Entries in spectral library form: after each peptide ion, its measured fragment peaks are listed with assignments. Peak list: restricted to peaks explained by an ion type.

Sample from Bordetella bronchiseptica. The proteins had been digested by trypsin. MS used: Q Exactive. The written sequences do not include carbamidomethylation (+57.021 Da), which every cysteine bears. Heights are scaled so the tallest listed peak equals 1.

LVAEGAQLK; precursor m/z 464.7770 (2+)
101.072; 0.11 "immonium Q" | 102.056; 0.04 "immonium E" |
129.066; 0.07 "int. GA" | 129.103; 0.16 "y_1-H2O" |
130.087; 0.06 "y_1-NH3" | 143.118; 0.06 "int. VA-CO" |
147.113; 0.09 "y_1" | 171.113; 0.04 "int. VA" |
173.092; 0.05 "int. AE-CO" | 185.165; 1.00 "a_2" |
187.072; 0.03 "int. EG" | 200.104; 0.06 "int. AQ" |
201.087; 0.09 "int. AE" | 213.160; 0.25 "b_2" |
242.151; 0.03 "int. QL" | 257.125; 0.14 "int. GAQ" |
258.108; 0.12 "int. AEG" | 260.197; 0.11 "y_2" |
284.196; 0.02 "b_3" | 313.187; 0.03 "int. AQL" |
329.146; 0.09 "int. AEGA" | 370.245; 0.04 "y_3-H2O" |
371.229; 0.09 "y_3-NH3" | 386.166; 0.03 "int. EGAQ" |
388.257; 0.06 "y_3" | 459.290; 0.03 "y_4" |
516.314; 0.19 "y_5" | 627.350; 0.04 "y_6-H2O" |
645.356; 0.12 "y_6" | 699.373; 0.02 "y_7-NH3" |
716.394; 0.59 "y_7" | 815.465; 0.07 "y_8"
Chance of being right: 99%

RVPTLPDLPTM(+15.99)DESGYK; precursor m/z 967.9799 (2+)
112.087; 0.12 "immonium R-NH3" | 129.102; 0.36 "y_1-H2O" |
130.086; 0.31 "y_1-NH3" | 136.076; 0.42 "immonium Y" |
147.113; 0.54 "y_1" | 181.096; 0.09 "int. PT-H2O" |
197.127; 0.08 "int. VP" | 199.108; 0.13 "int. PT" |
228.181; 0.16 "a_2" | 256.176; 0.23 "b_2" |
280.165; 0.08 "int. VPT-H2O" | 298.177; 0.06 "int. VPT" |
310.175; 0.30 "y_2" | 367.196; 0.18 "y_3" |
454.229; 0.32 "y_4" | 539.365; 0.19 "a_5" |
567.360; 0.45 "b_5" | 583.271; 0.18 "y_5" |
779.440; 1.00 "b_7" | 892.518; 0.43 "b_8" |
935.983; 0.49 "parent-CH4SO++" | 959.464; 0.10 "parent-NH3++" |
1043.432; 0.14 "y_9" | 1092.519; 0.11 "y_10-CH4SO" |
1304.596; 0.07 "y_12-CH4SO" | 1568.762; 0.12 "b_14"
Chance of being right: 99%

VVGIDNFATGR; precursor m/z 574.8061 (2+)
120.081; 0.70 "immonium F" | 171.149; 1.00 "a_2" |
175.119; 0.74 "y_1" | 199.144; 0.37 "b_2" |
256.165; 0.33 "b_3" | 404.223; 0.19 "y_4" |
665.336; 0.38 "y_6" | 780.357; 0.33 "y_7" |
950.468; 0.67 "y_9"
Chance of being right: 99%

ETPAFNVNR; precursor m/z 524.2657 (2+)
102.055; 0.12 "a_1" | 120.081; 0.61 "immonium F" |
175.119; 0.38 "y_1" | 203.103; 0.41 "a_2" |
213.087; 0.16 "b_2-H2O" | 231.097; 0.28 "b_2" |
272.135; 0.10 "y_2-NH3" | 289.162; 0.15 "y_2" |
310.140; 0.16 "b_3-H2O" | 316.166; 0.09 "int. PAF" |
388.232; 0.21 "y_3" | 502.274; 0.53 "y_4" |
649.343; 0.94 "y_5" | 720.380; 1.00 "y_6" |
817.431; 0.74 "y_7"
Chance of being right: 99%

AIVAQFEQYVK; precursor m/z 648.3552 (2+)
101.072; 0.15 "immonium Q" | 102.056; 0.02 "immonium E" |
120.081; 0.04 "immonium F" | 129.103; 0.05 "y_1-H2O" |
130.087; 0.08 "y_1-NH3" | 136.076; 0.06 "immonium Y" |
143.118; 0.11 "int. VA-CO" | 147.113; 0.16 "y_1" |
157.134; 1.00 "a_2" | 171.113; 0.12 "int. VA" |
185.129; 0.80 "b_2" | 200.104; 0.10 "int. AQ" |
213.160; 0.02 "int. IV" | 240.099; 0.03 "int. EQ-H2O" |
246.182; 0.08 "y_2" | 258.108; 0.05 "int. EQ" |
264.134; 0.02 "int. QY-CO" | 276.135; 0.02 "int. QF" |
277.118; 0.05 "int. FE" | 284.198; 0.20 "b_3" |
292.130; 0.03 "int. QY" | 299.172; 0.08 "int. VAQ" |
347.172; 0.04 "int. AQF" | 355.236; 0.03 "b_4" |
391.198; 0.02 "int. QYV" | 403.162; 0.03 "int. EQY-H2O" |
405.178; 0.14 "int. QFE" | 409.247; 0.11 "y_3" |
421.172; 0.03 "int. EQY" | 462.236; 0.04 "y_7-H2O++" |
476.213; 0.03 "int. AQFE" | 519.296; 0.02 "y_4-H2O" |
520.284; 0.06 "y_4-NH3" | 533.235; 0.02 "int. QFEQ" |
537.305; 0.08 "y_4" | 568.242; 0.05 "int. FEQY" |
666.349; 0.09 "y_5" | 813.417; 0.20 "y_6" |
923.459; 0.03 "y_7-H2O" | 924.452; 0.08 "y_7-NH3" |
941.476; 0.10 "y_7" | 995.493; 0.02 "y_8-NH3" |
1012.514; 0.23 "y_8" | 1111.582; 0.13 "y_9"
Chance of being right: 99%